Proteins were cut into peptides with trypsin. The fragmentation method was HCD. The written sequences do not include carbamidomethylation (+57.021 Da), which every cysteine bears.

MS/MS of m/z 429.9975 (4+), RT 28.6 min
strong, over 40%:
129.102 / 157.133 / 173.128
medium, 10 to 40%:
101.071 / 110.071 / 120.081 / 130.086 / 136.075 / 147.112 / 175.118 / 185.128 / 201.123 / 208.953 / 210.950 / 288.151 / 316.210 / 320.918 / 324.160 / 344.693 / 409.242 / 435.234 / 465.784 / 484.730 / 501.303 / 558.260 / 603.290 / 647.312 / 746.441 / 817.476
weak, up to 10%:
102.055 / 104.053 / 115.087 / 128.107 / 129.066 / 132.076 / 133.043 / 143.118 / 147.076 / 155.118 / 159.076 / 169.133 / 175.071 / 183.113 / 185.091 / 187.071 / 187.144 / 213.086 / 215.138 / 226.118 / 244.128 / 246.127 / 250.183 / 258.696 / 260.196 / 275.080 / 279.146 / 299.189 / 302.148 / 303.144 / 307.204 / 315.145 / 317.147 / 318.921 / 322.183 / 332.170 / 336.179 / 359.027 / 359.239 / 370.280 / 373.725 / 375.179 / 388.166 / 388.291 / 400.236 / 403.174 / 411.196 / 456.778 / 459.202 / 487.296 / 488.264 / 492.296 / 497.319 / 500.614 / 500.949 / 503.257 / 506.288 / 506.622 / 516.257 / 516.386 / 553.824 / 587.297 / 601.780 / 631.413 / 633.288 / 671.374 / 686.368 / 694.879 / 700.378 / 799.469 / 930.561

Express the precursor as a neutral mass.
From (m/z − 1.00728) × 4 we get 1715.961 Da.

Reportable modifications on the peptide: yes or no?
No, nothing to report.

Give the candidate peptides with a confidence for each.
TVKNCLALADDKKLK, probability 0.99

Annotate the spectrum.
147.112 = y1, 260.196 = y2, 388.291 = y3, 516.386 = y4, 258.696 = y4²⁺, 631.413 = y5, 316.210 = y5²⁺, 746.441 = y6, 373.725 = y6²⁺, 817.476 = y7, 409.242 = y7²⁺, 930.561 = y8, 465.784 = y8²⁺, 501.303 = y9²⁺, 694.879 = y12²⁺, 506.288 = y13³⁺, 201.123 = b2, 603.290 = b5, 302.148 = b5²⁺, 129.102 = y1-H2O, 130.086 = y1-NH3, 370.280 = y3-H2O, 250.183 = y4-NH3²⁺, 307.204 = y5-H2O²⁺, 799.469 = y7-H2O, 400.236 = y7-H2O²⁺, 456.778 = y8-H2O²⁺, 492.296 = y9-H2O²⁺, 686.368 = y12-NH3²⁺, 183.113 = b2-H2O, 173.128 = a2, 388.166 = int. NCL, 403.174 = int. KNC, 459.202 = int. NCLA, 516.257 = int. KNCL, 133.043 = imm C(cam), 506.622 = y13³⁺ iso1